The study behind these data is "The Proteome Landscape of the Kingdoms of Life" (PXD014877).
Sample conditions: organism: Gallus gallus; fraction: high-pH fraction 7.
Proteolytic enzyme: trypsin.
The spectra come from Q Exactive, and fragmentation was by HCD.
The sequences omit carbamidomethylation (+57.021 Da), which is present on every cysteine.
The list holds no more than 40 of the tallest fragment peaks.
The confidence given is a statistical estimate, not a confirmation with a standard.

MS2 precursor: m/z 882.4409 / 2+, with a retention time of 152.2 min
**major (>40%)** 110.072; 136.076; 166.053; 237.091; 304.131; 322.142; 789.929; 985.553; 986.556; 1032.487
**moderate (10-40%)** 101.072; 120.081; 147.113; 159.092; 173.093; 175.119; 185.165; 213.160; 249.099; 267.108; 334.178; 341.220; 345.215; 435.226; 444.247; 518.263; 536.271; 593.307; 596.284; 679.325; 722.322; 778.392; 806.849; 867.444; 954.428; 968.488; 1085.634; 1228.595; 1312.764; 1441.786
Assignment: ASYITPVPGGVGPMTVAM(+15.99) [fairly confident]
Chemical formula: C78H126N18O24S2
Calculated mass: 1762.8634 Da
Precursor mass error: +2.2 ppm
Intensity explained: 39%
Bond coverage: 7 of 17
Order not shown by the fragments: A1-Y3, P6-V7, P8-V11, G12-V16
Fragment ions:
* 136.076 = Y immonium
* 166.053 = y1
* 173.093 = y2-CH4SO
* 237.091 = y2
* 304.131 = b3-H2O
* 322.142 = b3
* 435.226 = b4
* 518.263 = b5-H2O
* 536.271 = b5
* 722.322 = y7
* 968.488 = y11-CH4SO
* 1032.487 = y11